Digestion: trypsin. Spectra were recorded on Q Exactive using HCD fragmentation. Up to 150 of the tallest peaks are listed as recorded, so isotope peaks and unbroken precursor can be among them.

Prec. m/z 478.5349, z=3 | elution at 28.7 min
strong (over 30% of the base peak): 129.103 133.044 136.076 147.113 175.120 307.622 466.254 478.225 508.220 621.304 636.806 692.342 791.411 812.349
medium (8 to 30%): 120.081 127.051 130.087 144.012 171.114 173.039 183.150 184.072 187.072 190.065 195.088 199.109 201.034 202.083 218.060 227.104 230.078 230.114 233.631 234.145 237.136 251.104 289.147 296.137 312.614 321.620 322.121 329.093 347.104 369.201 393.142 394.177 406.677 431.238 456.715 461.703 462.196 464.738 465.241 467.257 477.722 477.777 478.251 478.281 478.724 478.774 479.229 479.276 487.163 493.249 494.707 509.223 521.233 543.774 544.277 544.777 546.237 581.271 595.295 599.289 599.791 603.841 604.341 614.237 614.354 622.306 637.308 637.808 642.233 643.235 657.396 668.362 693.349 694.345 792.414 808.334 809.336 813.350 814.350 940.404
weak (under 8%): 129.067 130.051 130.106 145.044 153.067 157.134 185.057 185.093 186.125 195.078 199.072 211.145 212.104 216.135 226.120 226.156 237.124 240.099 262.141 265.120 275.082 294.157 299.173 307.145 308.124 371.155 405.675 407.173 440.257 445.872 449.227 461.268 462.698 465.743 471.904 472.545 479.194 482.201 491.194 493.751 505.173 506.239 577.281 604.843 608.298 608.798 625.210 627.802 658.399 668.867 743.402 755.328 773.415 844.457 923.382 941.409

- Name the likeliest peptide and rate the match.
  NDYTQGC[Carbamidomethyl]EPGHR
Estimated confidence: 99%

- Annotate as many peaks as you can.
  y4 466.254, Imm-C(cam) 133.044, y7 812.349, Imm-Y 136.076, y1 175.120, b2 230.078, y8-17^2+ 462.196, y7 isotope 813.350, y4 isotope 467.257, y5 595.295, y8-18^2+ 461.703, y4^2+ 233.631, a2 202.083, y8 940.404, internal-GC[Carbamidomethyl]E 347.104, y3 369.201, y7^2+ 406.677, y5-18^2+ 289.147, internal-GC[Carbamidomethyl]E-18 329.093, y9^2+ 521.233, b3 393.142, y7 2nd isotope 814.350, y8 isotope 941.409, y5-18 577.281, y4-17 449.227, y6 755.328, y8-17 923.382, y8-17^2+ isotope 462.698

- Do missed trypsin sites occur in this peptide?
  The peptide contains none.

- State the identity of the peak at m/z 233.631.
  Peak at m/z 233.631, assigned y4^2+: the last 4 residues (PGHR), charge 2+.

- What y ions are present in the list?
  y1, y3, y4, y5, y6, y7, y8 and y9.

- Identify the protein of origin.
  Dual specificity protein kinase CLK1 (CLK1, P49759), residues 78 to 89.